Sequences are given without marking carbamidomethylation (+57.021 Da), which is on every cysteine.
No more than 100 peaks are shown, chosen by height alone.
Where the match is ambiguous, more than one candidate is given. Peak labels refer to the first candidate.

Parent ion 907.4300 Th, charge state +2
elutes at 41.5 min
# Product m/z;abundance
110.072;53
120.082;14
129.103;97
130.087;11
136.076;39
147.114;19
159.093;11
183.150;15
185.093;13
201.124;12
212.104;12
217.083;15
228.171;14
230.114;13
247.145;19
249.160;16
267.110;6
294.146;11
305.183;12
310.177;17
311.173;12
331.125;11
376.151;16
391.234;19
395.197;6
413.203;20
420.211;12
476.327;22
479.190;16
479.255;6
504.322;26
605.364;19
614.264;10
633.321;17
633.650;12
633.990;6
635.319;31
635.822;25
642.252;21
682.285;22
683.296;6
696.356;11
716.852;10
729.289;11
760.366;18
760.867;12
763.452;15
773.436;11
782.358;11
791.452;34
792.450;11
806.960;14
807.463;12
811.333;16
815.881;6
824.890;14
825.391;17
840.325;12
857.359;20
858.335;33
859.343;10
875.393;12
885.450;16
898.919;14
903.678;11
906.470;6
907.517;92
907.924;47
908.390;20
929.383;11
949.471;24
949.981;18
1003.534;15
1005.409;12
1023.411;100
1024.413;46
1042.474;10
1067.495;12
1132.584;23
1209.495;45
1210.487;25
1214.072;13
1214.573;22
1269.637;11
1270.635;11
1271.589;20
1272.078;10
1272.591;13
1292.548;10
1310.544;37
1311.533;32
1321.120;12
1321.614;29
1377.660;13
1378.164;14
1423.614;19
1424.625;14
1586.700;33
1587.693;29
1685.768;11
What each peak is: y8 at 1023.411 | H immonium at 110.072 | y8 13C at 1024.413 | y9 at 1209.495 | Y immonium at 136.076 | y10 at 1310.544 | b6 at 791.452 | y12 at 1586.700 | b10^2 at 635.319 | y12 13C at 1587.693 | b4 at 504.322 | b10^2 13C at 635.822 | b9 at 1132.584 | a4 at 476.327 | y5 at 682.285 | int(PDEHY) at 642.252 | y11 at 1423.614 | b5 at 605.364 | b3 at 391.234 | b12^2 at 760.366 | b13^2 13C at 825.391 | y6 at 811.333 | int(PDEH) at 479.190 | int(SE) at 217.083 | b8 at 1003.534 | a6 at 763.452 | F immonium at 120.082 | b13^2 at 824.890 | p-NH3^2 at 898.919 | b2 at 228.171 | y11 13C at 1424.625 | b12^2 13C at 760.867 | y8-H2O at 1005.409 | b6-H2O at 773.436 | int(PDEHYS) at 729.289 | b10 at 1269.637 | b10 13C at 1270.635 | y13 at 1685.768 | b6 13C at 792.450 | W immonium at 159.093 | y10-H2O at 1292.548 | b11^2 at 716.852 | int(EH) at 267.110 | b13-H2O^2 at 815.881
Proposed peptide: KVYITWPDEHYSEF 0.99
Share of listed intensity explained: 49%; Observed mass: 1812.845 Da

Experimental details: Biological source: Homo sapiens. The technique used to fragment the peptides was HCD.